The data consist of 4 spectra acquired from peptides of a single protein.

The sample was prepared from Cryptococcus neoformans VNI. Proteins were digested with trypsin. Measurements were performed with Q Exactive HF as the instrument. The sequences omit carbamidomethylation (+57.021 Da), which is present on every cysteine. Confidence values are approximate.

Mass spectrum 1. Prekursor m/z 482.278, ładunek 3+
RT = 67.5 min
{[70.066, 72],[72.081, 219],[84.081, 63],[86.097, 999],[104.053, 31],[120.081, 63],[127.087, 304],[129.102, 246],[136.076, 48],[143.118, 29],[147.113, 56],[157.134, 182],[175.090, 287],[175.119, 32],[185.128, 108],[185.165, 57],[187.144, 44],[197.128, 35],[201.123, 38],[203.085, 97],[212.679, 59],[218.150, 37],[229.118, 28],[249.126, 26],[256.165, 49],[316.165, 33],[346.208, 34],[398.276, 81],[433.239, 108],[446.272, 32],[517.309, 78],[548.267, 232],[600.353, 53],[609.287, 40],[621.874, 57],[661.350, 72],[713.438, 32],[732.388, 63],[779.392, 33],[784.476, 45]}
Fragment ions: [(72.081, "V immonium"), (84.081, "K-NH3 immonium"), (86.097, "L/I immonium"), (104.053, "M immonium"), (129.102, "y1-H2O"), (147.113, "y1"), (157.134, "int IA-CO"), (175.090, "a2"), (185.128, "int IA"), (201.123, "y2-NH3"), (203.085, "b2"), (218.150, "y2"), (229.118, "int ID"), (346.208, "y4"), (398.276, "int GLKV"), (433.239, "y5"), (548.267, "y6"), (600.353, "b6"), (621.874, "y13²⁺"), (661.350, "y7"), (713.438, "b7"), (732.388, "y8"), (784.476, "b8")]
Candidate peptides:
#1 AMGLKVIAIDSGAAK - 99%

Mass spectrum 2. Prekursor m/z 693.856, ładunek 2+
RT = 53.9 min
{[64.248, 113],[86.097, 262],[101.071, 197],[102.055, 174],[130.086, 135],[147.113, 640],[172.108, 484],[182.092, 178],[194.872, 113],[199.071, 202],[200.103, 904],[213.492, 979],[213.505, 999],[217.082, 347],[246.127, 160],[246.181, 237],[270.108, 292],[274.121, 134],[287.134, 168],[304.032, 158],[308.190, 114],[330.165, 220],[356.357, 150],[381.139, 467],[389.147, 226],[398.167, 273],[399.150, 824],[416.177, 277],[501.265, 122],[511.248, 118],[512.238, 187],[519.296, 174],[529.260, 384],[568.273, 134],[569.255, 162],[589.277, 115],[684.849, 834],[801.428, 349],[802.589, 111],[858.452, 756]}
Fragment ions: [(86.097, "L/I immonium"), (101.071, "a1"), (102.055, "E immonium"), (130.086, "y1-NH3"), (147.113, "y1"), (172.108, "a2"), (182.092, "b2-H2O"), (199.071, "int SE-H2O"), (200.103, "b2"), (217.082, "int SE"), (246.127, "int CL-CO"), (246.181, "y2"), (270.108, "b3-NH3"), (274.121, "int CL"), (287.134, "b3"), (330.165, "int SEL"), (398.167, "b4-H2O"), (399.150, "b4-NH3"), (416.177, "b4"), (501.265, "a5"), (511.248, "b5-H2O"), (512.238, "b5-NH3"), (519.296, "y4"), (529.260, "b5"), (568.273, "b6-H2O"), (569.255, "b6-NH3"), (684.849, "prec-H2O²⁺"), (801.428, "y7"), (858.452, "y8")]
Candidate peptides:
#1 QASELGPGQCLVK - 99%

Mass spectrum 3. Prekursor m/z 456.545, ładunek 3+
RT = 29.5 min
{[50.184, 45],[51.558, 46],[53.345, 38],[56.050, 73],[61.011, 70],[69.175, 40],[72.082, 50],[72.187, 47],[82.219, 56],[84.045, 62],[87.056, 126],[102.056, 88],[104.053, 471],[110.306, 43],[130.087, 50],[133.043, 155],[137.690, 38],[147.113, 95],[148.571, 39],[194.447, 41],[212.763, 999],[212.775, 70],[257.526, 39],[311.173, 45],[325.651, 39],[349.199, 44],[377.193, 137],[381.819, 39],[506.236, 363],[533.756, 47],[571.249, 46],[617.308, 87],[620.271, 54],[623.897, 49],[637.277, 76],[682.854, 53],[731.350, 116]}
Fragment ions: [(72.082, "V immonium"), (84.045, "E-H2O immonium"), (87.056, "N immonium"), (102.056, "E immonium"), (104.053, "M immonium"), (130.087, "y1-NH3"), (133.043, "C(cam) immonium"), (147.113, "y1"), (311.173, "int PNV"), (349.199, "a3"), (377.193, "b3"), (506.236, "b4"), (617.308, "y5"), (637.277, "b5"), (731.350, "y6")]
Candidate peptides:
#1 RGYEMNCPNVK - 99%

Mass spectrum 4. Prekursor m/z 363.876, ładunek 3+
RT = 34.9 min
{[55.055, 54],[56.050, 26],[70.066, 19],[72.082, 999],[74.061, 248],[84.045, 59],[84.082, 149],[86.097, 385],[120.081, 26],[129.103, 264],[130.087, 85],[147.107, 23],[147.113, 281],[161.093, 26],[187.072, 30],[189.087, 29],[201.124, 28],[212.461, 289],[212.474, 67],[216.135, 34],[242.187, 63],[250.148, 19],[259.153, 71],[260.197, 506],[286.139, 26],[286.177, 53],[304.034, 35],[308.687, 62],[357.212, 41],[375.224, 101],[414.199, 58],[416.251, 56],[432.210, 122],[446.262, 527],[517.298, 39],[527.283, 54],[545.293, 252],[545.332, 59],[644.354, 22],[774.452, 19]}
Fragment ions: [(72.082, "V immonium"), (74.061, "y1²⁺"), (84.082, "K-NH3 immonium"), (86.097, "L/I immonium"), (129.103, "y1-H2O"), (130.087, "y1-NH3"), (147.113, "y1"), (161.093, "a2"), (187.072, "int AD"), (189.087, "b2"), (216.135, "int SK"), (242.187, "y2-H2O"), (260.197, "y2"), (286.139, "int VAD"), (357.212, "y3-H2O"), (375.224, "y3"), (414.199, "b4-H2O"), (432.210, "b4"), (446.262, "y4"), (517.298, "a5"), (527.283, "b5-H2O"), (545.293, "b5"), (545.332, "y5")]
Candidate peptides:
#1 TSKDIVADIK - 99%

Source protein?
alcohol dehydrogenase (CNAG_07745, J9VTL4).

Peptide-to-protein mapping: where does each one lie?
QASELGPGQCLVK (96-108), RGYEMNCPNVK (179-189), AMGLKVIAIDSGAAK (266-280), TSKDIVADIK (297-306).

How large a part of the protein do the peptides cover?
Sequence coverage is 12% (49 of 422 residues).